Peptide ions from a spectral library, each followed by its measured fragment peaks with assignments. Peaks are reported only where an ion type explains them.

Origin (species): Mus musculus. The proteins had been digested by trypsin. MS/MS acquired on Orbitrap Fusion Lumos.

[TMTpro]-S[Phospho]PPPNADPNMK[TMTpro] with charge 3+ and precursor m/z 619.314
(184.108, 0.046)[int PN-CO]  (185.092, 0.017)[int DP-CO]  (195.113, 0.011)[int PP]  (212.103, 0.187)[int PN]  (213.087, 0.012)[int DP]
(305.214, 0.122)[tag ion]  (309.156, 0.045)[int PPN]  (327.130, 0.017)[int DPN]  (343.144, 0.021)[int PNM]  (380.193, 0.022)[int PPNA]
(398.167, 0.057)[int PNAD]  (406.209, 0.027)[int PPPN]  (451.320, 1.000)[y1]  (471.288, 0.156)[b2-H3PO4]  (472.213, 0.032)[b1]
(477.246, 0.049)[int PPPNA]  (495.220, 0.120)[int PPNAD]  (568.341, 0.089)[b3-H3PO4]  (569.266, 0.013)[b2]  (582.360, 0.284)[y2]
(592.272, 0.135)[int PPPNAD]  (638.323, 0.078)[a3]  (666.318, 0.044)[b3]  (679.377, 0.105)[y3-NH3]  (696.403, 0.238)[y3]
(776.429, 0.128)[y4-NH3]  (779.436, 0.096)[b5-H3PO4]  (793.455, 0.457)[y4]  (850.473, 0.090)[b6-H3PO4]  (908.481, 0.026)[y5]
(965.499, 0.199)[b7-H3PO4]  (1063.475, 0.026)[b7]
ID confidence: very high, 99%